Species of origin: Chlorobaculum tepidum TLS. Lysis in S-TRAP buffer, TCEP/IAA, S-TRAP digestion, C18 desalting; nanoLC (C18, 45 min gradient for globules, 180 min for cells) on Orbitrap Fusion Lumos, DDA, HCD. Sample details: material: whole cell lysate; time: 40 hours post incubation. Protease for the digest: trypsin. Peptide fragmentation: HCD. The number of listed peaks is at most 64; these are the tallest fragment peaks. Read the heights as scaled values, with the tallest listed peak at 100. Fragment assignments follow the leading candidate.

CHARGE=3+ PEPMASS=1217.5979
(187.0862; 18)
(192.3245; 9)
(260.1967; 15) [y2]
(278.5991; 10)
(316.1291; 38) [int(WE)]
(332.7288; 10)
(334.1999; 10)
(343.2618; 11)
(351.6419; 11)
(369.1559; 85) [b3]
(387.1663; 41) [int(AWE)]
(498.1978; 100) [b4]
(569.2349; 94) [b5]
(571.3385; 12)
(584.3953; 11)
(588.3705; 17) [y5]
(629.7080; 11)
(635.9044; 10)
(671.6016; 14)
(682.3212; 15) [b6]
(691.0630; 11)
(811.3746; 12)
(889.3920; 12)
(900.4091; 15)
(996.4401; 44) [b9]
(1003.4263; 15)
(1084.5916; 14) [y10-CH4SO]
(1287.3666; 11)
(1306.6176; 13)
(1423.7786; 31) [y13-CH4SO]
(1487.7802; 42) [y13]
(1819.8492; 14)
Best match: (pyro)-QAWEAIEQGISIETWAETHPELQAM(ox)VDQSLLK
Certainty: fairly high
Elemental formula: C162H248N40O54S
Error: +3.0 ppm
Share of listed intensity explained: 69%
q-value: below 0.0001
Protein match: Ribulose bisphosphate carboxylase-like protein (CT1772, Q8KBL4)
Residues: 401-432
Protein's organism: Chlorobaculum tepidum
Observed mass: 3649.772 Da
Residues whose order the peaks leave open: Q1-W3, E7-G9, I10-H19, P20-D27, Q28-L30, L31-K32